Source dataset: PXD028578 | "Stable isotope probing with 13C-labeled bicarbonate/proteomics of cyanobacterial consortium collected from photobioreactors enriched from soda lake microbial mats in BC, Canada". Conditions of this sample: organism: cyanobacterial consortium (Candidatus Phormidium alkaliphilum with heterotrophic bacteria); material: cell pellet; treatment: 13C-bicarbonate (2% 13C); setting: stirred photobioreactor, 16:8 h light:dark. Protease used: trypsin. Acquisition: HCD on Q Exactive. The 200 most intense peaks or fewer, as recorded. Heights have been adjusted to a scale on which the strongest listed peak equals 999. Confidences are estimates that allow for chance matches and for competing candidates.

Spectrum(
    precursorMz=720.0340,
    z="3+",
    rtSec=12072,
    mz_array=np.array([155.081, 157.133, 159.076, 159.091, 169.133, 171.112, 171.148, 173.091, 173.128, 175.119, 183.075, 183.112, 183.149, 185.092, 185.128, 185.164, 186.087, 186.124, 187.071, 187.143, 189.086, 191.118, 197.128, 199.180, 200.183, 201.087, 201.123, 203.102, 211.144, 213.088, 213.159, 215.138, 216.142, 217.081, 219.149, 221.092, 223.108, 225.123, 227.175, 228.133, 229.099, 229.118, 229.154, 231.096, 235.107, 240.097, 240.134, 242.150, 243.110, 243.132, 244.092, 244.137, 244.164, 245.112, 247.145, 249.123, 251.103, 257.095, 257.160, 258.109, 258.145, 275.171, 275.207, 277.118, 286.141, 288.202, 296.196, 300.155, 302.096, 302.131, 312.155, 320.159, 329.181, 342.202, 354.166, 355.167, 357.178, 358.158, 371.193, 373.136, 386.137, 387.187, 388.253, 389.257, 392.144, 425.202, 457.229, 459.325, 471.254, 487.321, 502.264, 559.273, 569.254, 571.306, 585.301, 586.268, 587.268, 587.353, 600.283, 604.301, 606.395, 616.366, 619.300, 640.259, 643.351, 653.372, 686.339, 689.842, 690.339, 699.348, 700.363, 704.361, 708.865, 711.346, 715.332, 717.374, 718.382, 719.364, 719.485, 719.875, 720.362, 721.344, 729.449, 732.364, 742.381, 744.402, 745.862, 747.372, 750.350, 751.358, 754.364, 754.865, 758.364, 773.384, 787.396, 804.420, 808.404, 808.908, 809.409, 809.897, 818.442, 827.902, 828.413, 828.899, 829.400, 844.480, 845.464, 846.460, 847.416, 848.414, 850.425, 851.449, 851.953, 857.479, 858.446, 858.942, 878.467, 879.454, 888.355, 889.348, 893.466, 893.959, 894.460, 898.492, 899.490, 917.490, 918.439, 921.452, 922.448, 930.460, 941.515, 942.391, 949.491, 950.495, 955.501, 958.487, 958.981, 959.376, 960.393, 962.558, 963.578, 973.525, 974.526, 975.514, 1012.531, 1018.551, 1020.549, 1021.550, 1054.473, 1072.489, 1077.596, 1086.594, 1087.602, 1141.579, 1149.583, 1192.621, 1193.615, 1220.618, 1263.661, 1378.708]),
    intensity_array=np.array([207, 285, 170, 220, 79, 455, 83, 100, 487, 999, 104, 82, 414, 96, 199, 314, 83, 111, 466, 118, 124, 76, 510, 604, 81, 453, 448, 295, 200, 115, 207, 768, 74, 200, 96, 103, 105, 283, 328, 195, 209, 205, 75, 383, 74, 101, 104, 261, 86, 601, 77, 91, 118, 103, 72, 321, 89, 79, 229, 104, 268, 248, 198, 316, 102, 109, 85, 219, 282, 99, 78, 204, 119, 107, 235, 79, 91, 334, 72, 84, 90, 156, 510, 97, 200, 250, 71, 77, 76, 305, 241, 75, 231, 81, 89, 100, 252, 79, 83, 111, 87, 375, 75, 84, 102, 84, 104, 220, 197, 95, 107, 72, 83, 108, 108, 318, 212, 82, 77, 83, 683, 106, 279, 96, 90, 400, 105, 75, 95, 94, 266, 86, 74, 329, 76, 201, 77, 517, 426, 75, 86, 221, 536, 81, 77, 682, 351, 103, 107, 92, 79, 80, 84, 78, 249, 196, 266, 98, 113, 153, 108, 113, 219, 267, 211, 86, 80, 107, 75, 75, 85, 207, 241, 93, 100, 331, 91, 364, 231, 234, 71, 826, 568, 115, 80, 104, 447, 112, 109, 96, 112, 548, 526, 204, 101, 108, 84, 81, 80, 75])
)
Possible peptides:
  TEAEGVGEDAIIEDLEVLQK - probable, 90%
Molecular formula: C92H152N22O37; Share of listed intensity explained: 24%; Bonds covered: 13 of 19; Precursor neutral mass: 2157.080 Da; Stretches of unproven order: T1-E2, E4-V6, G7-D9, Q19-K20
Assignments:
203.10	a2
213.09	b2-H2O
231.10	b2
240.10	internal AEG-H2O
244.16	y4 2+
257.16	y2-H2O
258.11	internal AEG
258.15	y2-NH3
275.17	y2
286.14	internal EGV
300.16	internal DAI
302.10	internal GED
302.13	b3
342.20	internal LEV
357.18	internal AEGV
358.16	internal IED
373.14	internal GEDA
388.25	y3
389.26	y3 isotope
457.23	internal DLEV
487.32	y4
559.27	a6
569.25	b6-H2O
587.27	b6
616.37	y5
729.45	y6
844.48	y7
888.36	b9
955.50	y8-H2O
959.38	b10
973.53	y8
974.53	y8 isotope
1054.47	b11-H2O
1072.49	b11
1086.59	y9
1087.60	y9 isotope